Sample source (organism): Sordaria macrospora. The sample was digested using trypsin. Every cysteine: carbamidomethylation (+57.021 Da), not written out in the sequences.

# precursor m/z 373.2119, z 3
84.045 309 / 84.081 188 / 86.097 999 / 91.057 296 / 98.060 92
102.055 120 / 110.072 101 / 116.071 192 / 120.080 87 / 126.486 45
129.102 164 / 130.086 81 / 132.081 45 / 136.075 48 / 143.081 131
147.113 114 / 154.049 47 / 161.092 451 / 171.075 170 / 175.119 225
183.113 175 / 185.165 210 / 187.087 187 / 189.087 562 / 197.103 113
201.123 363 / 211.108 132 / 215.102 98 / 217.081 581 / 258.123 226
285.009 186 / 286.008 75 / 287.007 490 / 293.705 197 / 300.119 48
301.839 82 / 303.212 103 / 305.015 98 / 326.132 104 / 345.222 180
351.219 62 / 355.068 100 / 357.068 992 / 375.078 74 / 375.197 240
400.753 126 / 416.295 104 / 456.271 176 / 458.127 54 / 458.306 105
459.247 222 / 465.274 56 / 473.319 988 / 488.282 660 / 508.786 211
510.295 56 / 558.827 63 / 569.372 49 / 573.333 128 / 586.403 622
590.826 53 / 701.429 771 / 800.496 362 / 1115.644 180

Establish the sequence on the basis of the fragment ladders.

Precursor m/z 373.2119, charge 3+, neutral mass 1116.614 Da.

y ions read from the C-terminal end; the starting point is water plus a proton (19.018):
y1 147.113: +128.095 = K
y2 303.212: +156.099 = R
y3 416.295: +113.083 = L/I
y4 473.319: +57.024 = G
y5 586.403: +113.084 = L/I
y6 701.429: +115.026 = D
y7 800.496: +99.067 = V
Last y ion to MH+: 317.13 = a gap that may be M + W (this step gives no order)

Partial sequence: [gap 317.13]VDLGLRK. I and L are not distinguished.

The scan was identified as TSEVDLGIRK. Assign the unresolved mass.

The gap of 317.13 is TSE, calculated 317.122.
Total: 1116.614 Da calculated, 1116.614 Da from the precursor.

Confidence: firm
Annotation:
- 84.045: Imm-E-H2O
- 84.081: Imm-K-NH3
- 86.097: Imm-L/I
- 102.055: Imm-E
- 129.102: y1-H2O
- 130.086: y1-NH3
- 147.113: y1
- 161.092: a2
- 171.075: b2-H2O
- 189.087: b2
- 215.102: internal-VD
- 217.081: internal-SE
- 293.705: y5^2+
- 300.119: b3-H2O
- 303.212: y2
- 351.219: y6^2+
- 400.753: y7^2+
- 416.295: y3
- 456.271: y8-H2O^2+
- 465.274: y8^2+
- 473.319: y4
- 508.786: y9^2+
- 569.372: y5-NH3
- 586.403: y5
- 701.429: y6
- 800.496: y7